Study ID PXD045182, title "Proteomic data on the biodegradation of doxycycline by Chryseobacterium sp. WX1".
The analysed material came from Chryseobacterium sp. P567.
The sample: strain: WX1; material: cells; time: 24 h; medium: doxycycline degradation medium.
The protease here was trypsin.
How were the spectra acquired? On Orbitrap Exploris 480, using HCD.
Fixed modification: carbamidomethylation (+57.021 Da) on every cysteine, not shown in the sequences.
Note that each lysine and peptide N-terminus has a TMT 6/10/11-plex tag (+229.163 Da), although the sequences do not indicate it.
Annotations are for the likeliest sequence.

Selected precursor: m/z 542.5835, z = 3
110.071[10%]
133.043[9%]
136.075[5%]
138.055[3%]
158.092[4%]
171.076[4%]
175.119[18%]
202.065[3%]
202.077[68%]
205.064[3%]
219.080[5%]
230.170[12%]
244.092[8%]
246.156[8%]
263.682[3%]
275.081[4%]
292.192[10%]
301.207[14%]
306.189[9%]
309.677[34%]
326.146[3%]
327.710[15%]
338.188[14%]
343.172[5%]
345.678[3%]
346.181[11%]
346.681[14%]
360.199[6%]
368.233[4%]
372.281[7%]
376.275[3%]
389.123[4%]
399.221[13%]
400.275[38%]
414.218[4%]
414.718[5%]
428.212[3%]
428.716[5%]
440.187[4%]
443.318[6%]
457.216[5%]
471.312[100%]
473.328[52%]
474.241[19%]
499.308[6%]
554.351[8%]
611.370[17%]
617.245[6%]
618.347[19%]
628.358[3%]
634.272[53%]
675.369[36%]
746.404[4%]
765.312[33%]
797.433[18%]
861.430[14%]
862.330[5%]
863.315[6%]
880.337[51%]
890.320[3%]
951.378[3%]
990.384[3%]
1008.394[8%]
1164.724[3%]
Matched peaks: y1 at 175.119, y2 at 246.156, y3 at 360.199, y4 at 474.241, y5 at 634.272, y6 at 765.312, y7 at 880.337, y8 at 951.378, y9 at 1008.394, b1 at 301.207, b2 at 400.275, b3 at 471.312, b4 at 618.347, b5 at 675.369, b6 at 746.404, b7 at 861.430, y1-NH3 at 158.092, y3-NH3 at 343.172, y4-NH3 at 457.216, y5-NH3 at 617.245, y7-H2O at 862.330, y7-NH3 at 863.315, y9-H2O at 990.384, b4-CH4SO at 554.351, b5-CH4SO at 611.370, b7-CH4SO at 797.433, a2 at 372.281, a3 at 443.318, int. M(ox)G at 205.064, int. AM(ox) at 219.080, int. GAD at 244.092, int. CN at 275.081, int. CNN at 389.123, Imm-C(cam) at 133.043, tag ion at 230.170
Best match: AVAM(ox)GADMCNNAR - confident, 99%
Explained intensity: 64%
Cleavages seen: 12 of 12
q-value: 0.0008
Protein match: Glutamate synthase (AOB46_16215, A0A0N1KRS4)
Order taken from the database: none